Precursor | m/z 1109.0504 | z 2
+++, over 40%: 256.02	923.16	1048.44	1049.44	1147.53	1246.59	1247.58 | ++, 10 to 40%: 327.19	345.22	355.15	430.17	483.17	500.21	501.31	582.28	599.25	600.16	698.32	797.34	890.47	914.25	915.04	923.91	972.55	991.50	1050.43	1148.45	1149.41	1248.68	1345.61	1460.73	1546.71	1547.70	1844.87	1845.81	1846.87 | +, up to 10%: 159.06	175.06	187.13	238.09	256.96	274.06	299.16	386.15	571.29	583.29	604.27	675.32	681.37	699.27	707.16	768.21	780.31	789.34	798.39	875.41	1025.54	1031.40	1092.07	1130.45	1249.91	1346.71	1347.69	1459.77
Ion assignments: a_2 159.06; y_1 175.06; b_2 187.13; b_3-H2O 256.02; b_3 274.06; a_4 345.22; b_4-H2O 355.15; y_4 430.17; y_5-H2O 483.17; y_5 501.31; y_6 604.27; y_7 675.32; y_8 789.34; y_9 890.47; y_19²⁺ 923.16; y_20²⁺ 972.55; y_10 991.50; y_11-NH3 1031.40; y_11 1048.44; y_11 M+1 1049.44; y_12-NH3 1130.45; y_12 1147.53; y_12 M+1 1148.45; y_13 1246.59; y_13 M+1 1247.58; y_14 1345.61; y_14 M+1 1346.71; y_15 1459.77; y_16 1546.71; y_16 M+1 1547.70; y_19 1844.87; y_19 M+1 1845.81
Ranking:
  VSSVPSNSNVVVGTTNACAPSAR (prob. 99%)
Modified residues: none; Formula: C90H153N29O34S; Calculated mass: 2216.0855 Da; Precursor mass error: +0.3 ppm; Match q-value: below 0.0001; Order not shown by the fragments: V1-S2, P5-N7, P20-A22

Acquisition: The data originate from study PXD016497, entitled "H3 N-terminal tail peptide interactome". The sample originates from Xenopus laevis. Recorded for this sample: material: egg extract; extract: biotinylated H3.3 N-terminal tail peptide pull-down, streptavidin beads. Digested with trypsin. Precursors were fragmented using HCD; instrument: Orbitrap Fusion. Fragments were measured at unit resolution, so match them within 0.5 m/z.